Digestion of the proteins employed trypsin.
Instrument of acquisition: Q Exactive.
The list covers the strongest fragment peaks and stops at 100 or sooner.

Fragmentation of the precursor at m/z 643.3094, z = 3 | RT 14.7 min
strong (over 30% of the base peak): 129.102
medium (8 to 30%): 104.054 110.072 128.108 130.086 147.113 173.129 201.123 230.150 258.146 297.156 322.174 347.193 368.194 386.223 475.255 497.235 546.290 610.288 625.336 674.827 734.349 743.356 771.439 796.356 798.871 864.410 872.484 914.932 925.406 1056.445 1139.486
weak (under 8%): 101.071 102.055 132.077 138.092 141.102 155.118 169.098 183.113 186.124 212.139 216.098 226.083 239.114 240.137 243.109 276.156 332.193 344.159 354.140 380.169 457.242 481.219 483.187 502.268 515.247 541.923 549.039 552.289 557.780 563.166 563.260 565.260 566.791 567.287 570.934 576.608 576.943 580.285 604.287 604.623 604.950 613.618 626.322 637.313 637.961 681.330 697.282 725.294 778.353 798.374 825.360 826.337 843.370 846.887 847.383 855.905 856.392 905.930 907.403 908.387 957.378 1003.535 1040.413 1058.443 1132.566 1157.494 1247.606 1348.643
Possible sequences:
- VTNQHTDEMTKPAQAEK (0.99)
Modifications: none | Molecular formula: C79H130N24O30S | Precursor error: -2.2 ppm | Backbone bonds with an ion: 15 of 16 | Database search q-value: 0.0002 | Order taken from the database: N3-Q4
Annotation:
y1 147.11
y2 276.16
y3 347.19
y4 475.26
y5 546.29
y6(2+) 322.17
y7 771.44
y7(2+) 386.22
y8 872.48
y9 1003.54
y9(2+) 502.27
y10 1132.57
y10(2+) 566.79
y11 1247.61
y12 1348.64
y12(2+) 674.83
y13(2+) 743.36
y15(2+) 864.41
y15(3+) 576.61
y16(2+) 914.93
y16(3+) 610.29
b2 201.12
b5 580.29
b6 681.33
b7 796.36
b8 925.41
b9 1056.45
b10 1157.49
y1-18 129.10
y1-17 130.09
y2-18 258.15
y4-18 457.24
y6-18 625.34
y6-17 626.32
y10-18(2+) 557.78
y13-18(2+) 734.35
y14-18(2+) 798.37
y14-17(2+) 798.87
y15-17(2+) 855.91
y16-18(2+) 905.93
b2-18 183.11
b3-18 297.16
b5-17 563.26
b7-18 778.35
b8-18 907.40
b8-17 908.39
b10-18 1139.49
a2 173.13
a5 552.29
parent-18(3+) 637.31
int PA-28 141.10
int PA 169.10
int TK-18 212.14
int TN 216.10
int TK 230.15
int HT 239.11
int NQ 243.11
int TNQ 344.16
int HTD 354.14
int PAQA 368.19
int NQH 380.17
int TNQH 481.22
int HTDE 483.19
int PAQAE 497.24
immonium Q 101.07
immonium E 102.06
immonium M 104.05
immonium H 110.07
y15(3+) 13C 576.94